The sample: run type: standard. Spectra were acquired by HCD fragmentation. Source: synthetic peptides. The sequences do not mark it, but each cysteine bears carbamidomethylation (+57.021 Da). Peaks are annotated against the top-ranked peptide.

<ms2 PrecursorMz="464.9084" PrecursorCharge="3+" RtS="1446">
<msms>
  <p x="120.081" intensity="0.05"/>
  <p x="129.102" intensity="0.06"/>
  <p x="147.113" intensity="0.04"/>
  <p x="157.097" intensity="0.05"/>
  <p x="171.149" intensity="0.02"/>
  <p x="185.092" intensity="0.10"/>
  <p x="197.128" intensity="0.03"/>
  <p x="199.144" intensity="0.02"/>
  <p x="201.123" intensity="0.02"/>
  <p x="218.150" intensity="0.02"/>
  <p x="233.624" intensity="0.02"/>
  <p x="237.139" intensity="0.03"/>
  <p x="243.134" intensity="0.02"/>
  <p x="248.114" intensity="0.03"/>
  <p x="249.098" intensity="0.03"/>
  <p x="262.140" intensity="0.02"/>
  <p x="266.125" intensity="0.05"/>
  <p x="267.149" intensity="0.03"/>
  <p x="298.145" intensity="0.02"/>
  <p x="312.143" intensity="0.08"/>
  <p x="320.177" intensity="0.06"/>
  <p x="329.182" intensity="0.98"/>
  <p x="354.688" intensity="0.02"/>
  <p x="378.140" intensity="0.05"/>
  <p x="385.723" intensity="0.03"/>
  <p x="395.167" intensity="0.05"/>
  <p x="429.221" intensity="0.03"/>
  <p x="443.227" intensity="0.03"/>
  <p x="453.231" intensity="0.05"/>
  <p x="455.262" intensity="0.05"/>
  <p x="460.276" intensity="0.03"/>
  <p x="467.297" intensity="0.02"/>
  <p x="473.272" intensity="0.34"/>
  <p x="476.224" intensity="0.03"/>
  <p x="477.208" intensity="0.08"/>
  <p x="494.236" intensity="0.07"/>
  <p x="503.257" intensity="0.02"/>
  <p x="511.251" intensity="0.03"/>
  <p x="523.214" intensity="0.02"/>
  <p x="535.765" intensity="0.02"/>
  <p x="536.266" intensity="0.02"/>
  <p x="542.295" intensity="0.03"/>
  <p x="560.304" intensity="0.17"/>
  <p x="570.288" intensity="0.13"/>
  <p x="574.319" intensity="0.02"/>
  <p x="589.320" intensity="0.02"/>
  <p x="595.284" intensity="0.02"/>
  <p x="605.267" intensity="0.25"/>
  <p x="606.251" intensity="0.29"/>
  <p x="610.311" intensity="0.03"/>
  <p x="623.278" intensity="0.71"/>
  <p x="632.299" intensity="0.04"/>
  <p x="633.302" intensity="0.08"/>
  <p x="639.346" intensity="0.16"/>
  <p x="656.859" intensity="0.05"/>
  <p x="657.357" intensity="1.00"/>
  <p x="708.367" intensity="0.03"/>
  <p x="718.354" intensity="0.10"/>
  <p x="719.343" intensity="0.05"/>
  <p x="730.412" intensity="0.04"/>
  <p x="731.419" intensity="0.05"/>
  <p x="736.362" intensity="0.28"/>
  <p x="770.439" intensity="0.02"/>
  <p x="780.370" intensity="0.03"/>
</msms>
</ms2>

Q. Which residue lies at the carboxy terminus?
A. Lysine, written K.

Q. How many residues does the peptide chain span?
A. Number of residues: 12.

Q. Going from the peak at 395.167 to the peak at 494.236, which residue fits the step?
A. Peak-to-peak difference 99.069; matches valine (V), residue mass 99.068.

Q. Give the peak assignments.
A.
- 129.102: y1-H2O
- 147.113: y1
- 157.097: int(PS-CO)
- 185.092: int(PS)
- 237.139: y4^2
- 243.134: int(EI)
- 248.114: b2-H2O
- 249.098: b2-NH3
- 266.125: b2
- 312.143: b5^2
- 320.177: y6-H2O^2
- 329.182: y6^2
- 378.140: b3-NH3
- 385.723: y7^2
- 395.167: b3
- 455.262: y4-H2O
- 473.272: y4
- 476.224: b4-H2O
- 477.208: b4-NH3
- 494.236: b4
- 511.251: int(PSPTQ)
- 542.295: y5-H2O
- 560.304: y5
- 595.284: a5
- 605.267: b5-H2O
- 606.251: b5-NH3
- 623.278: b5
- 639.346: y6-H2O
- 657.357: y6
- 708.367: a6
- 718.354: b6-H2O
- 736.362: b6
- 770.439: y7

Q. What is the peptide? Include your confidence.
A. QHEVEIPSPTQK 99%

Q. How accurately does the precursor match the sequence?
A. Compared with the calculated m/z (464.9088), the error amounts to -0.8 ppm.